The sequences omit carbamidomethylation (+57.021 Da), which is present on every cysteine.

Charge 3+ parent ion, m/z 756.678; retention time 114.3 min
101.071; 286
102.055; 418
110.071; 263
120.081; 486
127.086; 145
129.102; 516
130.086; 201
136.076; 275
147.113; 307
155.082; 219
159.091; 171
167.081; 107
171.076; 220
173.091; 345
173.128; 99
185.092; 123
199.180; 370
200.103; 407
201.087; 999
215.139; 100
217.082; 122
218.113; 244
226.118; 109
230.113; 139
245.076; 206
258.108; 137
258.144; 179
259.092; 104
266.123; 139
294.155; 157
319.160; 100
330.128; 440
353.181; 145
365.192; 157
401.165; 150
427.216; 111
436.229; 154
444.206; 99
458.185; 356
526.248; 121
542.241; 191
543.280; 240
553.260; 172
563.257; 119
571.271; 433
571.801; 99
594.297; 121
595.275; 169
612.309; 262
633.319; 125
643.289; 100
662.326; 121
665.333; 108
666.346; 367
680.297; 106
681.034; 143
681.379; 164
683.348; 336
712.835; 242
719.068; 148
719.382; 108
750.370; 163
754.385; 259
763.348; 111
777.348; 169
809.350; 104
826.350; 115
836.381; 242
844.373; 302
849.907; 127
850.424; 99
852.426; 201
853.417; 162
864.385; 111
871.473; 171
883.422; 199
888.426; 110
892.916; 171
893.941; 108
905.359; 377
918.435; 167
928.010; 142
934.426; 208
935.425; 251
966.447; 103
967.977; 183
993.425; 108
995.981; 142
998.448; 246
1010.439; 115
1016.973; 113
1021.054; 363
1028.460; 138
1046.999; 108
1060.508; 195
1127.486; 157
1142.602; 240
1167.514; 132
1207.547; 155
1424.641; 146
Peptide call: AEEAGIGDTPSLEDEAAGHVTQA - almost certain, 99%
Monoisotopic mass: 2267.0190 Da
Bonds covered: 16 of 22
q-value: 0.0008
Neutral mass: 2267.012 Da
Specificity: one end was not made by the enzyme
What each peak is:
101.07	immonium Q
102.06	immonium E
110.07	immonium H
173.09	a2
200.10	y2-H2O
201.09	b2
218.11	y2
258.11	internal EAG
266.12	internal AGH
294.16	internal GHV
319.16	y3
330.13	b3
365.19	internal AGHV
401.17	b4
427.22	internal PSLE
458.19	b5
542.24	internal PSLED
553.26	b6-H2O
571.27	b6
594.30	y6-H2O
595.28	y6-NH3
612.31	y6
665.33	y7-H2O
683.35	y7
712.84	y14²⁺
754.39	y8
763.35	y15²⁺
826.35	b9-H2O
844.37	b9
883.42	y9
934.43	y19²⁺
998.45	y10
1010.44	b11-H2O
1028.46	b11
1127.49	y11

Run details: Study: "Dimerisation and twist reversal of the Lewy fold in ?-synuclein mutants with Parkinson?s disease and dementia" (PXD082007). The sample analysed here came from Homo sapiens. Recorded for this sample: material: brain; extract: sarkosyl-insoluble fraction; method: label-free LC-MS/MS, Q Exactive Plus. The protease here was trypsin. For these spectra the fragmentation method was HCD.